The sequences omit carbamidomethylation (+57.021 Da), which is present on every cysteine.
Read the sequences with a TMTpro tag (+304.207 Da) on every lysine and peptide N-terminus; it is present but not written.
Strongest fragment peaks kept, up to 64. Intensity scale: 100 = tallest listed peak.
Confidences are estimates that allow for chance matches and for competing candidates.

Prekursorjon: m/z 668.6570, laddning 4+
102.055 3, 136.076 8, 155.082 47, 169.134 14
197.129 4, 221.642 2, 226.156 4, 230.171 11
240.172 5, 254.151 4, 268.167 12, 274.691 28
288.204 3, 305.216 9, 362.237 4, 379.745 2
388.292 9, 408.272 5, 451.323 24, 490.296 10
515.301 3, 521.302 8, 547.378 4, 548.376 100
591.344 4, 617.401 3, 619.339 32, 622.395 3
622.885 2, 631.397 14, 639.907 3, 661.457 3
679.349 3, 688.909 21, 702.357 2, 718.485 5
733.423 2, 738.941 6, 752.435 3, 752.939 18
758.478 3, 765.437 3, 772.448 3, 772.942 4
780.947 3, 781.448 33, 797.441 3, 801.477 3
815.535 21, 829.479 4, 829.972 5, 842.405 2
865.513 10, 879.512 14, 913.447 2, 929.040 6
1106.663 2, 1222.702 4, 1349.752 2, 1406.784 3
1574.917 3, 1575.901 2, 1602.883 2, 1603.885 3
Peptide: GQEPLKDQGPVVPGLPK
Certainty: confident
Mods: only the fixed ones
Molecular formula: C103[13C]21H206N24[15N]6O33
Matched intensity: 79%
Cleavages seen: 15 of 16
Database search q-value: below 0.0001
Protein's organism: Mus musculus
Assignments: 102.06 = imm. E, 155.08 = internal-GP, 169.13 = internal-PV-CO, 197.13 = internal-PV, 254.15 = internal-GPV, 268.17 = internal-PGL, 274.69 = y2^2+, 305.22 = tag ion, 362.24 = b1, 408.27 = y5^2+, 451.32 = y1, 490.30 = b2, 548.38 = y2, 591.34 = a3, 619.34 = b3, 622.40 = b6-H2O^2+, 622.89 = b6-NH3^2+, 631.40 = b6^2+, 661.46 = y3, 688.91 = b7^2+, 718.49 = y4, 733.42 = internal-KDQG, 752.94 = b8^2+, 758.48 = internal-PLKD, 772.45 = b9-H2O^2+, 772.94 = b9-NH3^2+, 781.45 = b9^2+, 815.54 = y5, 829.48 = b5, 829.97 = b10^2+, 879.51 = b11^2+, 929.04 = b12^2+

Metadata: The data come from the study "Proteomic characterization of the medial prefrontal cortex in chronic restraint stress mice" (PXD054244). Derived from Mus musculus. Digested with trypsin. Instrument of acquisition: Orbitrap Fusion Lumos.